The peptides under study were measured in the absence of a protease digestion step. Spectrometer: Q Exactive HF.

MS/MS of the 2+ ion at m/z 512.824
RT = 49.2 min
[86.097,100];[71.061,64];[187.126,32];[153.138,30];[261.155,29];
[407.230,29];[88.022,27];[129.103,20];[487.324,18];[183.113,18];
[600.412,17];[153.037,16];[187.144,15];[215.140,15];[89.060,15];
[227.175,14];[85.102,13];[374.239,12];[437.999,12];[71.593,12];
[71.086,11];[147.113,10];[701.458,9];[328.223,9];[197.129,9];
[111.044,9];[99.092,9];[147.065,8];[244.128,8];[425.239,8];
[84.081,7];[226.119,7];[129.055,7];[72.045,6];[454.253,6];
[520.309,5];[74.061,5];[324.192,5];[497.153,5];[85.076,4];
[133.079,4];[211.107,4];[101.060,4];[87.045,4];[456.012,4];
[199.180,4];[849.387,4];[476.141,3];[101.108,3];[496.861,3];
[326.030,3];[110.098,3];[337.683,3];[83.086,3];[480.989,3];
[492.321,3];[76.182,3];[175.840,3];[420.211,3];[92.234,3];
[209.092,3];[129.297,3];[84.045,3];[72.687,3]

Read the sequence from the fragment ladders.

Precursor: m/z 512.824; charge: 2+; neutral mass: 1023.633 Da.

y series | from C-terminus | start H2O + H+ (19.018):
y1 147.113: +128.095 = K
y2 261.155: +114.042 = N
y3 374.239: +113.084 = L/I
y4 487.324: +113.085 = L/I
y5 600.412: +113.088 = L/I
y6 701.458: +101.046 = T
From the last y ion up to MH+: 323.18 = a gap of unknown composition

Here is the b series, read from the N-terminus and starting from a proton (1.007):
b? 211.107: +210.100 = a gap of unknown composition
b? 324.192: +113.085 = L/I
b? 425.239: +101.047 = T

Combined: (210.100 Da)LTLLLNK. These steps give only the mass of each gap. Leu and Ile weigh the same, so both are written L.

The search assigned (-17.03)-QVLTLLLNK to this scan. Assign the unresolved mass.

(-17.03)-QV weighs 210.100, for the gap of 210.100.
Whole peptide: calculated 1023.633 Da, measured 1023.633.

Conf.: confident, 99%
Peak identities:
- T immonium, 74.061
- a1, 84.045
- K-NH3 immonium, 84.081
- L/I immonium, 86.097
- K immonium, 101.108
- y1-H2O, 129.103
- y1, 147.113
- a2, 183.113
- b2, 211.107
- y2-NH3, 244.128
- y2, 261.155
- b3, 324.192
- LTL internal, 328.223
- y3, 374.239
- b4-H2O, 407.230
- b4, 425.239
- y4, 487.324
- b5-H2O, 520.309
- y5, 600.412
- y6, 701.458